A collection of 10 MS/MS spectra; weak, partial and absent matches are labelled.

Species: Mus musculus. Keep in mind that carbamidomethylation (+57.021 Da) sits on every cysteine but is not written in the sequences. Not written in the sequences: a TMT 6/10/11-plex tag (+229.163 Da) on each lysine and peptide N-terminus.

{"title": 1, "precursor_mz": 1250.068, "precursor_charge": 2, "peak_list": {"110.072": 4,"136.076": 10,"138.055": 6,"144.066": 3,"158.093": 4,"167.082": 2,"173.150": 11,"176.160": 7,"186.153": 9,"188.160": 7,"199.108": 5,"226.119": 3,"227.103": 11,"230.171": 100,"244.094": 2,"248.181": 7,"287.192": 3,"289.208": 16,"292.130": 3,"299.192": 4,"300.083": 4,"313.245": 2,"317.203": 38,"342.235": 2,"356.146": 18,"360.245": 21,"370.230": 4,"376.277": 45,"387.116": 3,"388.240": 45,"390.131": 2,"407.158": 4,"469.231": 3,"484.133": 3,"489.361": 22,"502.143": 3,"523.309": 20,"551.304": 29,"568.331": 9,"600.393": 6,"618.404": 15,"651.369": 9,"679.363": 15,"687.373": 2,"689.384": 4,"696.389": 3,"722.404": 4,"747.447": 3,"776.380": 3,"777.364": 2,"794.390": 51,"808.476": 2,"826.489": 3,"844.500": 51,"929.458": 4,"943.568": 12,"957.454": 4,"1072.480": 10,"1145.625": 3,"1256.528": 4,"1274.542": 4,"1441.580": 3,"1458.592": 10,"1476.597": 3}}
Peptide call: SAYQDYDS(+79.97)DSDVPEELK
How sure: 80%
Not ruled out: SAYQDYDSDS(+79.97)DVPEELK (15%)
Matched peaks, taking the likeliest candidate: imm. Y 136.076, internal PE-CO 199.108, internal PE 227.103, tag ion 230.171, internal QD 244.094, a_1 289.208, internal YQ 292.130, b_1 317.203, internal PEE 356.146, a_2 360.245, b_2-H2O 370.230, y_1 376.277, b_2 388.240, internal YQD 407.158, internal PEEL 469.231, y_2 489.361, a_3 523.309, b_3 551.304, y_3-H2O 600.393, y_3 618.404, a_4 651.369, b_4 679.363, y_4 747.447, b_5-H2O 776.380, b_5-NH3 777.364, b_5 794.390, y_5-H2O 826.489, y_5 844.500, a_6 929.458, y_6 943.568, b_6 957.454, b_7 1072.480, y_8 1145.625, b_9-H3PO4 1256.528, b_11-H3PO4 1458.592

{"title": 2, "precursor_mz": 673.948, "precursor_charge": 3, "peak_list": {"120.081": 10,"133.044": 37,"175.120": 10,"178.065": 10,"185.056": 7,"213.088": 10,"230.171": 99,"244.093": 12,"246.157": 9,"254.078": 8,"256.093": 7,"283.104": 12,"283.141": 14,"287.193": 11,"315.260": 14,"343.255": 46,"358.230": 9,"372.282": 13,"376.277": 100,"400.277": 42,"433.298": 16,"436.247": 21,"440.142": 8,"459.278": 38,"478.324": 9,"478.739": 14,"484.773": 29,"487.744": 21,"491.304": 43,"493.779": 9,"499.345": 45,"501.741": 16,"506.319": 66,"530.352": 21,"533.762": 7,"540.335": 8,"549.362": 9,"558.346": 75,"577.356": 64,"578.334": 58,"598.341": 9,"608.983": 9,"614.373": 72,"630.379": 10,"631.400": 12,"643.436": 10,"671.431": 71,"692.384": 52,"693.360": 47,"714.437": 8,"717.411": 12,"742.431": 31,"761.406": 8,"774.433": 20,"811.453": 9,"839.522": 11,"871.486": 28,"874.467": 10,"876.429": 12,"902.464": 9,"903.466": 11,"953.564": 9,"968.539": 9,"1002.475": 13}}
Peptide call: LYADS(+79.97)DS(+79.97)GEDSDK
How sure: 99%
Matched peaks: tag ion 230.171, y_2^2 246.157, a_1 315.260, b_1 343.255, y_1 376.277, a_2 478.324, y_2 491.304, b_2 506.319, a_3 549.362, b_3 577.356, y_3 578.334, b_4 692.384, y_4 693.360, b_5-H3PO4 761.406, b_6-H3PO4 876.429

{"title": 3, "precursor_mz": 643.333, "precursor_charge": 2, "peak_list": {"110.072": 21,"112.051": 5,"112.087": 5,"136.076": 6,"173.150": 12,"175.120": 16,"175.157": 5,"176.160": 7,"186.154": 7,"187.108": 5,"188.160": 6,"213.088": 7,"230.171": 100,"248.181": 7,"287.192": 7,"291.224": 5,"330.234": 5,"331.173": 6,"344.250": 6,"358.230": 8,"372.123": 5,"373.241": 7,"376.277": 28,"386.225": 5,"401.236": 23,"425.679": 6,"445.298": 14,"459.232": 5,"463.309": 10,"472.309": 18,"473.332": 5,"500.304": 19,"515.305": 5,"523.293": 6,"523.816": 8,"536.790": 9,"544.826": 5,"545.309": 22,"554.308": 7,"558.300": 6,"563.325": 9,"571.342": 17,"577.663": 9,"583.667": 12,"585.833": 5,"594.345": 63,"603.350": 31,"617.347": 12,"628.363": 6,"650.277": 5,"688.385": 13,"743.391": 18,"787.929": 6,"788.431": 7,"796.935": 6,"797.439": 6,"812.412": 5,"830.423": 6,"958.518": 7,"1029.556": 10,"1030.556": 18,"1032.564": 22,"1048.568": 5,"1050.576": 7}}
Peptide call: GNVAGDS(+79.97)K
How sure: 99%
Matched peaks: tag ion 230.171, b_1 287.192, a_2 373.241, y_1 376.277, b_2 401.236, y_2-H3PO4 445.298, a_3 472.309, b_3 500.304, b_4 571.342, precursor-H3PO4^2 594.345, y_4-H3PO4 617.347, b_5 628.363, y_5-H3PO4 688.385, b_6 743.391, b_7-H3PO4 812.412

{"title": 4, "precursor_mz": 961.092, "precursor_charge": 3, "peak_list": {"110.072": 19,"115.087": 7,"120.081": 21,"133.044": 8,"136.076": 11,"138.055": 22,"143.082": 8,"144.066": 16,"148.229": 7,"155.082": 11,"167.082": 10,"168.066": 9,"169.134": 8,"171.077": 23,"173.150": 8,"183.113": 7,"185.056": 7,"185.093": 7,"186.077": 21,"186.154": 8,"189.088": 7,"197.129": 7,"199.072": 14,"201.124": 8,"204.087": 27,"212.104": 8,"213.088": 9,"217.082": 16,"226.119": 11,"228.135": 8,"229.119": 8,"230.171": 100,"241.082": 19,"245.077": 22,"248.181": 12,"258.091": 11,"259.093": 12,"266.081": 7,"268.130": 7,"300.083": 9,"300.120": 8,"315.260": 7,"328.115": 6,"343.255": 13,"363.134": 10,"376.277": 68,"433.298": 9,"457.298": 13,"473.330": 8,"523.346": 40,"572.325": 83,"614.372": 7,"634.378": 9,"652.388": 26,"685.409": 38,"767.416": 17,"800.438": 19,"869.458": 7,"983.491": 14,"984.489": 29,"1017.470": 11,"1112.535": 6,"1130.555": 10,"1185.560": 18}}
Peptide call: LNDLDS(+79.97)DSNLDEEESEDEFK
How sure: 80%
Not ruled out: LNDLDSDS(+79.97)NLDEEESEDEFK (20%)
Matched peaks, taking the likeliest candidate: imm. F 120.081, internal ES-CO 189.088, internal ES-H2O 199.072, internal DL-CO 201.124, internal ES 217.082, internal NL 228.135, internal DL 229.119, tag ion 230.171, internal EE-H2O 241.082, internal DE 245.077, internal EE 259.093, a_1 315.260, b_1 343.255, y_1 376.277, b_2 457.298, y_2 523.346, b_3 572.325, y_3-H2O 634.378, y_3 652.388, b_4 685.409, y_4 767.416, b_5 800.438, b_6-H3PO4 869.458, y_6 983.491, b_7-H3PO4 984.489, y_7 1112.535, b_9-H3PO4 1185.560

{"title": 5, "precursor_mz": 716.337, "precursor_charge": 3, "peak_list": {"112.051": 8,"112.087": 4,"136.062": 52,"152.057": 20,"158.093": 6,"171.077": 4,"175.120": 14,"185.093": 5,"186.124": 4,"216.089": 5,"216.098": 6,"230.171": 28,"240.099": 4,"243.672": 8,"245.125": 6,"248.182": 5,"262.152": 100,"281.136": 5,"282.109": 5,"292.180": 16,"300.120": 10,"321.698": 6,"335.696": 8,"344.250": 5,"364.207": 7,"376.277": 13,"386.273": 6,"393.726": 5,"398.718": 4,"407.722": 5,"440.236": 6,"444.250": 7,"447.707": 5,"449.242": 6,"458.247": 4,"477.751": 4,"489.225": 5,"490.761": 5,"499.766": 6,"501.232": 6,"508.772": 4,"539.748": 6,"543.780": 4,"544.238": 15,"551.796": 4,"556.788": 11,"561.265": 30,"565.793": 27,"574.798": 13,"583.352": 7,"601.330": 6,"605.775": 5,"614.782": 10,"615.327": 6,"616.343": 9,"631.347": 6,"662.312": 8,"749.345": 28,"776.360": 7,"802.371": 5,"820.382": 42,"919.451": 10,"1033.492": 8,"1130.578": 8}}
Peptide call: RQS(+79.97)SGSTTNVASTPSDSR
How sure: 95%
Matched peaks: imm. R-NH3 112.087, y_1-NH3 158.093, y_1 175.120, internal PS 185.093, internal TN 216.098, tag ion 230.171, y_2-NH3 245.125, y_2 262.152, y_5^2 281.136, internal PSD-H2O 282.109, b_3-H3PO4^2 292.180, internal PSD 300.120, b_4-H3PO4^2 335.696, b_5-H3PO4^2 364.207, b_1 386.273, b_6-H3PO4^2 407.722, b_6-H2O^2 447.707, b_7-H3PO4^2 458.247, b_8-H3PO4^2 508.772, y_5-NH3 544.238, y_5 561.265, b_9-H3PO4^2 565.793, b_3-H3PO4 583.352, b_9-H2O^2 605.775, b_9^2 614.782, b_10-H3PO4^2 615.327, y_6 662.312, y_7 749.345, y_8-H2O 802.371, y_8 820.382, y_9 919.451, y_10 1033.492, b_9-H3PO4 1130.578

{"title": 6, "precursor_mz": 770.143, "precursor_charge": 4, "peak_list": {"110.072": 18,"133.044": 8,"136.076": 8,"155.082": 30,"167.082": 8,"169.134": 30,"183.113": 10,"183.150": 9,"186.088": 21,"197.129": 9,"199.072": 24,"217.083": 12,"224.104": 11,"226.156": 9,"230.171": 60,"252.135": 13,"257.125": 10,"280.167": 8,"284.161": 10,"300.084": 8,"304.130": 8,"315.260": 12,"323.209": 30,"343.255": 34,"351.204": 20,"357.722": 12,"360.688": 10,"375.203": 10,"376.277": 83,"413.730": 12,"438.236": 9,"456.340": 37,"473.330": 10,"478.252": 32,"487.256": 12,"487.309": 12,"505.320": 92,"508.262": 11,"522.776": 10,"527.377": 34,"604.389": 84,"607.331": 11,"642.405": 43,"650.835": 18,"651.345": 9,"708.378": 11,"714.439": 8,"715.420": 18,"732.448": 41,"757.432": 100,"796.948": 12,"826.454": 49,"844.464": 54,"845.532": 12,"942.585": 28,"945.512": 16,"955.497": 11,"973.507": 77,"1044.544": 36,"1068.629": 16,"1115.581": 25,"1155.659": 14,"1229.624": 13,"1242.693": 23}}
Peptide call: IIADDSEAANASPGPVSSGS(+79.97)PLQVEK
How sure: 95%
Matched peaks: internal PG 155.082, internal PV-CO 169.134, internal AN 186.088, internal PV 197.129, internal SE-H2O 199.072, internal SE 217.083, tag ion 230.171, internal PGP 252.135, internal AAN 257.125, internal PVS 284.161, a_1 315.260, b_1 343.255, internal PGPV 351.204, y_4-H2O^2 357.722, y_1 376.277, internal PGPVS 438.236, b_2 456.340, y_2-H2O 487.309, y_2 505.320, b_3 527.377, y_3 604.389, b_4 642.405, y_4-H2O 714.439, y_4-NH3 715.420, y_4 732.448, b_5 757.432, y_14-H3PO4^2 796.948, b_6-H2O 826.454, b_6 844.464, y_5 845.532, y_6 942.585, a_7 945.512, b_7-H2O 955.497, b_7 973.507, b_8 1044.544, y_8-H3PO4 1068.629, b_9 1115.581, y_9-H3PO4 1155.659, b_10 1229.624, y_10-H3PO4 1242.693

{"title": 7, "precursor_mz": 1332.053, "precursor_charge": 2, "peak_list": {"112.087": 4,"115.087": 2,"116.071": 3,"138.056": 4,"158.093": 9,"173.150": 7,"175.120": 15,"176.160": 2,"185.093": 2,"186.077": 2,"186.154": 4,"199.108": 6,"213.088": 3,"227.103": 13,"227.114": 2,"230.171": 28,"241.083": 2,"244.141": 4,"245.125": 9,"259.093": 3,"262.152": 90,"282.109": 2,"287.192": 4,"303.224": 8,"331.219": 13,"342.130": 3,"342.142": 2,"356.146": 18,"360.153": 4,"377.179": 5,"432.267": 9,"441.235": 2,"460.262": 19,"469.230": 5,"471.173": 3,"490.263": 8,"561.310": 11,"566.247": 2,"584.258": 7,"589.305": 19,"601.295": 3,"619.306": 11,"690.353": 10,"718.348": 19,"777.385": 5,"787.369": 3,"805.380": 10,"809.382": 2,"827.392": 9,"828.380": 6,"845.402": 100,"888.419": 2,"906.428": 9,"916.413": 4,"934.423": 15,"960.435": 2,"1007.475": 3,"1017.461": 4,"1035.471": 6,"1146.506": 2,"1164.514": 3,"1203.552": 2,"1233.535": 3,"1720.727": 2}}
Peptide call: TEEESETES(+79.97)EGSVDPEELDSR
How sure: 95%
Not ruled out: TEEESETESEGS(+79.97)VDPEELDSR (5%)
Matched peaks, taking the likeliest candidate: imm. R-NH3 112.087, y_1-NH3 158.093, y_1 175.120, internal DP-CO 185.093, internal PE-CO 199.108, internal DP 213.088, internal PE 227.103, tag ion 230.171, internal EE-H2O 241.083, y_2-H2O 244.141, y_2-NH3 245.125, internal EE 259.093, y_2 262.152, a_1 303.224, b_1 331.219, internal DPE 342.130, internal PEE 356.146, y_3-NH3 360.153, y_3 377.179, a_2 432.267, b_2 460.262, internal PEEL 469.230, internal DPEE 471.173, y_4 490.263, a_3 561.310, internal PEELD 584.258, b_3 589.305, y_5-H2O 601.295, y_5 619.306, a_4 690.353, b_4 718.348, a_5 777.385, b_5-H2O 787.369, b_5 805.380, y_7-H2O 827.392, y_7-NH3 828.380, y_7 845.402, a_6 906.428, b_6-H2O 916.413, b_6 934.423, y_8 960.435, a_7 1007.475, b_7-H2O 1017.461, b_7 1035.471, b_8 1164.514, y_11 1203.552, b_9-H3PO4 1233.535, b_14-H3PO4 1720.727

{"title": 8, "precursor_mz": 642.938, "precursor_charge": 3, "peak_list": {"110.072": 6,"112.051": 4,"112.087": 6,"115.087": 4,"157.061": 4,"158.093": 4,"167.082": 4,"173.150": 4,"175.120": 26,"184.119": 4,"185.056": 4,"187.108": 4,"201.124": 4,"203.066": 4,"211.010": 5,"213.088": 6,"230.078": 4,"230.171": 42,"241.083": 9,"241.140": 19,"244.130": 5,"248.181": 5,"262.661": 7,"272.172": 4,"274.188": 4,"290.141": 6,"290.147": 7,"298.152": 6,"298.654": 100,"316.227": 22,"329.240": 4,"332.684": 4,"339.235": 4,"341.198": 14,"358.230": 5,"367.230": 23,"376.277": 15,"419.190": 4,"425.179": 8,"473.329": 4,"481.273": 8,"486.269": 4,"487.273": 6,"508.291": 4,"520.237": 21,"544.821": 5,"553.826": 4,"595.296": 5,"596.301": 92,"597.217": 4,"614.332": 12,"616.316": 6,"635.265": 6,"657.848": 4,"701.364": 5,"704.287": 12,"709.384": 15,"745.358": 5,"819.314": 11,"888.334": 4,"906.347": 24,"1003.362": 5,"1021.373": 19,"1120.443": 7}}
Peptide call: HNDIVDS(+79.97)DSDTEDR
How sure: 55%
Not ruled out: HNDIVDSDS(+79.97)DTEDR (40%)
Matched peaks, taking the likeliest candidate: imm. H 110.072, imm. R-NH3 112.087, y_1-NH3 158.093, y_1 175.120, b_1^2 184.119, internal DS-H2O 185.056, internal DS 203.066, internal ND 230.078, tag ion 230.171, b_2^2 241.140, b_3-NH3^2 290.141, y_2 290.147, b_3^2 298.654, a_1 339.235, b_1 367.230, y_3 419.190, b_2 481.273, y_4 520.237, b_3 596.301, y_5 635.265, b_10^2 704.287, b_4 709.384, y_8-H3PO4 906.347, y_9-H3PO4 1021.373, y_10-H3PO4 1120.443

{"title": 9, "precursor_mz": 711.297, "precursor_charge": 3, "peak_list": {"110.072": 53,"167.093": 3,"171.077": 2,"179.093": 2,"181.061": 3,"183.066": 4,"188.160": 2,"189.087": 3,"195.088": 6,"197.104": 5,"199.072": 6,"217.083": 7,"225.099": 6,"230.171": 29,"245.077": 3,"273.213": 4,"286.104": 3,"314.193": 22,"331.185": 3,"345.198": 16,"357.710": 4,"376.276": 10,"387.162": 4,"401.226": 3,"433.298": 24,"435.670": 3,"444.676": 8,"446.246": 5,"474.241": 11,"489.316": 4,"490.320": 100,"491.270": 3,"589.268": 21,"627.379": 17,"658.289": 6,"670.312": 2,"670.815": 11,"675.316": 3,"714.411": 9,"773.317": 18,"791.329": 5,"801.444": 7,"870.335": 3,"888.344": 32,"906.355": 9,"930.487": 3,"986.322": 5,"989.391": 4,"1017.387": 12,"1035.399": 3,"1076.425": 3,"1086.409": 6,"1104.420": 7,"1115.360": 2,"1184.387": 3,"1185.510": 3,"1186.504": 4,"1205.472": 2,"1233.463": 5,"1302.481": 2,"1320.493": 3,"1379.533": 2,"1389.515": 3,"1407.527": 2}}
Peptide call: DEDS(+79.97)DDESQ(+0.98)SSHGGK
How sure: 98%
Matched peaks: imm. H 110.072, internal HG-CO 167.093, internal ES-CO 189.087, internal HG 195.088, internal SH-CO 197.104, internal ES-H2O 199.072, internal ES 217.083, internal SH 225.099, tag ion 230.171, internal ED 245.077, y_4^2 314.193, b_1 345.198, y_5^2 357.710, y_1 376.276, y_6^2 401.226, y_2 433.298, a_2 446.246, b_2 474.241, y_3 490.320, b_3 589.268, y_4 627.379, b_4-H3PO4 658.289, y_5 714.411, b_5-H3PO4 773.317, y_6 801.444, b_6-H3PO4 888.344, y_7 930.487, b_6 986.322, b_7-H3PO4 1017.387, b_8-H3PO4 1104.420, b_7 1115.360, b_8-H2O 1184.387, b_9-H3PO4 1233.463, b_10-H3PO4 1320.493, b_11-H3PO4 1407.527

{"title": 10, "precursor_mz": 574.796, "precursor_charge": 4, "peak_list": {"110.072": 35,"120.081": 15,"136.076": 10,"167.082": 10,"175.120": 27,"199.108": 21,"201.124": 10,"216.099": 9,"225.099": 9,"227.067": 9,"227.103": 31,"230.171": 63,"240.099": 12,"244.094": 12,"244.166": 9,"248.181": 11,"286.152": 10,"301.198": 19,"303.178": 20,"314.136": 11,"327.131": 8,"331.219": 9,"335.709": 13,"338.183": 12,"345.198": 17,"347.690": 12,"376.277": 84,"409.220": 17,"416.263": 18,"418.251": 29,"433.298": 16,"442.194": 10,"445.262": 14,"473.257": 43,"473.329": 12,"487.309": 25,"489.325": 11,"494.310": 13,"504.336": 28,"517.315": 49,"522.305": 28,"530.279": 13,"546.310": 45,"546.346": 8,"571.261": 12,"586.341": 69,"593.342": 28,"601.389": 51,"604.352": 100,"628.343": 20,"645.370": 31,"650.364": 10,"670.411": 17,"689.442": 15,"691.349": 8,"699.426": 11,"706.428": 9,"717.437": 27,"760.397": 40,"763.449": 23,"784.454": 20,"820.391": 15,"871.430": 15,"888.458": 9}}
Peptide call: TSVSLPESQQQNS(+79.97)PQK
How sure: 99%
Matched peaks: internal PE-CO 199.108, internal SL 201.124, internal SQ 216.099, internal PE 227.103, tag ion 230.171, y_3^2 301.198, internal PES 314.136, b_1 331.219, y_4-H3PO4^2 335.709, y_1 376.277, b_2 418.251, internal PESQ 442.194, y_2-NH3 487.309, a_3 489.325, y_2 504.336, b_3 517.315, b_4-H2O 586.341, y_3 601.389, b_4 604.352, y_4-H3PO4 670.411, a_5 689.442, b_5-H2O 699.426, b_5 717.437, y_5-H3PO4 784.454